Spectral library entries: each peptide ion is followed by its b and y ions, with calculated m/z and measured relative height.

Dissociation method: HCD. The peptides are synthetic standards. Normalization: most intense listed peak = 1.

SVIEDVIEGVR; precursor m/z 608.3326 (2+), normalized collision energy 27
-----
(175.119, 0.092) [y1]
(187.108, 0.614) [b2]
(274.187, 0.021) [y2]
(300.192, 0.229) [b3]
(331.209, 0.209) [y3]
(429.234, 0.117) [b4]
(458.740, 0.010) [y8(2+)]
(460.251, 0.260) [y4]
(515.282, 0.366) [y9(2+)]
(544.261, 0.081) [b5]
(564.817, 0.012) [y10(2+)]
(573.336, 0.464) [y5]
(643.330, 0.062) [b6]
(672.404, 0.230) [y6]
(756.414, 0.021) [b7]
(787.431, 0.814) [y7]
(885.456, 0.009) [b8]
(916.473, 1.000) [y8]
(942.478, 0.007) [b9]
(1029.557, 0.734) [y9]
(1041.546, 0.004) [b10]
-----

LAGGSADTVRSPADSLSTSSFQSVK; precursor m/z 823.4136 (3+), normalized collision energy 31
-----
(147.113, 0.126) [y1]
(185.128, 0.598) [b2]
(242.150, 0.125) [b3]
(246.181, 0.078) [y2]
(299.171, 0.106) [b4]
(333.213, 0.174) [y3]
(386.203, 0.047) [b5]
(461.272, 0.106) [y4]
(572.267, 0.048) [b7]
(608.340, 0.089) [y5]
(649.820, 0.044) [b14(2+)]
(693.336, 0.118) [b15(2+)]
(695.372, 0.145) [y6]
(727.362, 0.090) [y14(2+)]
(749.878, 0.029) [b16(2+)]
(782.404, 0.279) [y7]
(848.929, 0.070) [y16(2+)]
(883.452, 0.291) [y8]
(898.463, 0.079) [y17(2+)]
(928.485, 0.065) [b10]
(948.987, 0.218) [y18(2+)]
(970.484, 0.698) [y9]
(1006.500, 0.253) [y19(2+)]
(1015.517, 0.066) [b11]
(1042.019, 0.241) [y20(2+)]
(1083.568, 0.096) [y10]
(1085.535, 0.155) [y21(2+)]
(1114.046, 0.113) [y22(2+)]
(1142.556, 1.000) [y23(2+)]
(1170.600, 0.225) [y11]
(1178.075, 0.314) [y24(2+)]
(1285.627, 0.070) [y12]
(1298.634, 0.037) [b14]
(1385.666, 0.067) [b15]
(1453.717, 0.035) [y14]
(1540.749, 0.026) [y15]
-----

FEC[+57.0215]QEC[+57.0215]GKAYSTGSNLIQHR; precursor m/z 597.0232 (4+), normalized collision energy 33
-----
(175.119, 0.386) [y1]
(277.118, 0.467) [b2]
(277.164, 0.063) [y4(2+)]
(312.178, 0.216) [y2]
(333.706, 0.099) [y5(2+)]
(390.727, 0.070) [y6(2+)]
(434.243, 0.080) [y7(2+)]
(437.149, 0.075) [b3]
(440.236, 1.000) [y3]
(462.754, 0.090) [y8(2+)]
(513.278, 0.086) [y9(2+)]
(553.320, 0.878) [y4]
(555.721, 0.040) [b9(2+)]
(556.794, 0.133) [y10(2+)]
(638.326, 0.071) [y11(2+)]
(650.315, 0.077) [y17(3+)]
(666.405, 0.269) [y5]
(673.844, 0.116) [y12(2+)]
(694.250, 0.060) [b5]
(703.658, 0.272) [y18(3+)]
(766.402, 0.202) [y14(2+)]
(780.448, 0.263) [y6]
(846.418, 0.296) [y15(2+)]
(867.480, 0.133) [y7]
(910.939, 0.125) [y16(2+)]
(924.501, 0.221) [y8]
(1025.549, 0.121) [y9]
(1112.581, 0.057) [y10]
-----

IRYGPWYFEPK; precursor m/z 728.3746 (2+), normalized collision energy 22
-----
(147.113, 0.019) [y1]
(244.166, 1.000) [y2]
(270.192, 0.050) [b2]
(373.208, 0.042) [y3]
(433.256, 0.012) [b3]
(468.740, 0.018) [b7(2+)]
(520.277, 0.046) [y4]
(542.274, 0.022) [b8(2+)]
(655.322, 0.030) [b10(2+)]
(671.833, 0.018) [y10(2+)]
(683.340, 0.022) [y5]
(773.409, 0.044) [b6]
(936.473, 0.078) [b7]
(966.472, 0.011) [y7]
(1083.541, 0.078) [b8]
(1186.557, 0.048) [y9]
(1212.584, 0.682) [b9]
-----

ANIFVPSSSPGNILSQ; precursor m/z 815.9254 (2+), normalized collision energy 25
-----
(147.076, 0.094) [y1]
(186.087, 0.069) [b2]
(234.108, 0.239) [y2]
(299.171, 0.181) [b3]
(347.193, 0.058) [y3]
(446.240, 0.260) [b4]
(460.277, 0.006) [y4]
(545.308, 0.366) [b5]
(642.361, 0.005) [b6]
(728.394, 0.191) [y7]
(729.393, 0.053) [b7]
(815.426, 0.270) [y8]
(816.425, 0.683) [b8]
(902.458, 0.018) [y9]
(903.457, 0.051) [b9]
(1086.543, 1.000) [y11]
(1171.574, 0.014) [b12]
(1185.611, 0.070) [y12]
(1284.658, 0.039) [b13]
(1332.679, 0.010) [y13]
(1397.742, 0.043) [b14]
(1484.774, 0.010) [b15]
-----

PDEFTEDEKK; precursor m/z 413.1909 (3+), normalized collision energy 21
-----
(138.108, 0.129) [y2(2+)]
(147.113, 0.139) [y1]
(202.629, 0.191) [y3(2+)]
(213.087, 0.160) [b2]
(260.142, 0.224) [y4(2+)]
(275.208, 0.192) [y2]
(324.664, 0.098) [y5(2+)]
(342.130, 0.271) [b3]
(375.187, 0.091) [y6(2+)]
(404.250, 0.118) [y3]
(448.722, 0.126) [y7(2+)]
(489.198, 0.454) [b4]
(513.243, 0.222) [y8(2+)]
(519.277, 0.685) [y4]
(570.756, 1.000) [y9(2+)]
(590.246, 0.197) [b5]
(648.320, 0.374) [y5]
(719.288, 0.084) [b6]
(749.368, 0.113) [y6]
(834.315, 0.127) [b7]
(896.436, 0.069) [y7]
(963.358, 0.061) [b8]
-----